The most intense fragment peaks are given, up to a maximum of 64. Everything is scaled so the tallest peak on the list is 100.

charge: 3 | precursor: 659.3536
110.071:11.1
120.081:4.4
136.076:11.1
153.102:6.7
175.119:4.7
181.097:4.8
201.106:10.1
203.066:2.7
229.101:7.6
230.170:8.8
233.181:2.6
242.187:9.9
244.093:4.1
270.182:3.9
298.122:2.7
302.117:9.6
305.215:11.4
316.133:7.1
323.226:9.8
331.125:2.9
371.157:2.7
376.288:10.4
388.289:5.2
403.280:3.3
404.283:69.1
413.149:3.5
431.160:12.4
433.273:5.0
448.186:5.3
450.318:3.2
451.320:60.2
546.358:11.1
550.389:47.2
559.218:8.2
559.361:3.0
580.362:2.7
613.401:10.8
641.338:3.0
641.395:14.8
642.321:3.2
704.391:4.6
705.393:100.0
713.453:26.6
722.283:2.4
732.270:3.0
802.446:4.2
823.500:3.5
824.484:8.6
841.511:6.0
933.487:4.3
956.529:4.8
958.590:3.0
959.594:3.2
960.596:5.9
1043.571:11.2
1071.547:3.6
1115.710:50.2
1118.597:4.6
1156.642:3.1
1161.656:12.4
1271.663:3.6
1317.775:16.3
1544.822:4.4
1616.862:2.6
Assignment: (tmtpro)-VPGM(ox)PMSDQYVK(tmtpro)
Est. probability: 98%
Competing matches: n/a
Mods: a TMTpro tag on the N-terminus, oxidation on M4 and a TMTpro tag on K12; Calculated mass: 1975.0404 Da; Precursor error: -0.7 ppm; Share of listed intensity explained: 65%; Bond coverage: 8 of 11; Organism: Rattus norvegicus; Observed mass: 1975.039 Da; Order not shown by the fragments: P2-M4, S7-D8
Peak assignments: [(136.08, "Imm-Y"), (201.11, "internal PM-CO"), (203.07, "internal SD"), (229.10, "internal PM"), (244.09, "internal DQ"), (298.12, "internal PMS-H2O"), (302.12, "internal PGM(ox)"), (305.22, "intact tag"), (316.13, "internal PMS"), (331.13, "internal SDQ"), (376.29, "a1+"), (404.28, "b1+"), (431.16, "internal PMSD"), (451.32, "y1+"), (550.39, "y2+"), (559.22, "internal PMSDQ"), (641.40, "b4-CH4SO+"), (705.39, "b4+"), (713.45, "y3+"), (722.28, "internal PMSDQY"), (802.45, "b5+"), (823.50, "y4-H2O+"), (824.48, "y4-NH3+"), (841.51, "y4+"), (933.49, "b6+"), (1043.57, "y6+"), (1071.55, "b8-CH4SO+"), (1271.66, "y8+")]

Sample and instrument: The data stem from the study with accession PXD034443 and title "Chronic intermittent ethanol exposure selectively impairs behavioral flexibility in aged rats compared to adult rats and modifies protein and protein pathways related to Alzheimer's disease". Sample organism: Rattus norvegicus. The protein sample was treated with trypsin for digestion. Instrument for these spectra: Q Exactive HF.